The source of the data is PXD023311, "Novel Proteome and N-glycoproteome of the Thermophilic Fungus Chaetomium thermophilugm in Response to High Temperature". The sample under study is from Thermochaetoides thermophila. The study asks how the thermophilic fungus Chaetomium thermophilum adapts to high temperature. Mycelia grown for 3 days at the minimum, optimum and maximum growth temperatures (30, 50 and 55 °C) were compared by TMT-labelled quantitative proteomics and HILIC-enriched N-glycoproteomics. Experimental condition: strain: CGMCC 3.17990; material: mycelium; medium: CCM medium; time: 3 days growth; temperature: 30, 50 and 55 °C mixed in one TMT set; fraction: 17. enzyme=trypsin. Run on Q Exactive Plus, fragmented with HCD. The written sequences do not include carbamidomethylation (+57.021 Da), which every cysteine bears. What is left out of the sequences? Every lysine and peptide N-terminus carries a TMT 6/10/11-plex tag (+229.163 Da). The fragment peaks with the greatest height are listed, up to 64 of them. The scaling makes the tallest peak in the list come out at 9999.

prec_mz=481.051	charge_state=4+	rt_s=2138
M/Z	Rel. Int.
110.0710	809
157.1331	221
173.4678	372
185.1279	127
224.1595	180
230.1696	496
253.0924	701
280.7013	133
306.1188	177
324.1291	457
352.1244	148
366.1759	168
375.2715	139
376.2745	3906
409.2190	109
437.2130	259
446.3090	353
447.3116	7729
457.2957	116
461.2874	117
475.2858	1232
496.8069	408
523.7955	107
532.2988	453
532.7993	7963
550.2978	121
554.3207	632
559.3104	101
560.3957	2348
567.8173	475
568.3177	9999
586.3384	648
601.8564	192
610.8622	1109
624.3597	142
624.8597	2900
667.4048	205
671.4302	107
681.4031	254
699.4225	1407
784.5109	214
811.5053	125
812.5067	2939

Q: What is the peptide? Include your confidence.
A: LNELIHDALILAK (99%)

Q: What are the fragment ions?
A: [(110.07, "imm H"), (157.13, "AL-28 internal"), (185.13, "AL internal"), (224.16, "y2^2"), (230.17, "intact tag"), (253.09, "HD internal"), (280.70, "y3^2"), (324.13, "HDA internal"), (366.18, "IHD internal"), (376.27, "y1"), (437.21, "IHDA internal"), (447.31, "y2"), (457.30, "b2"), (475.29, "b6^2"), (523.80, "b7-18^2"), (532.80, "b7^2"), (559.31, "b8-18^2"), (560.40, "y3"), (568.32, "b8^2"), (586.34, "b3"), (624.86, "b9^2"), (671.43, "a4"), (681.40, "b10^2"), (699.42, "b4"), (784.51, "a5"), (812.51, "b5")]

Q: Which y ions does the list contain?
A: y1, y2 and y3.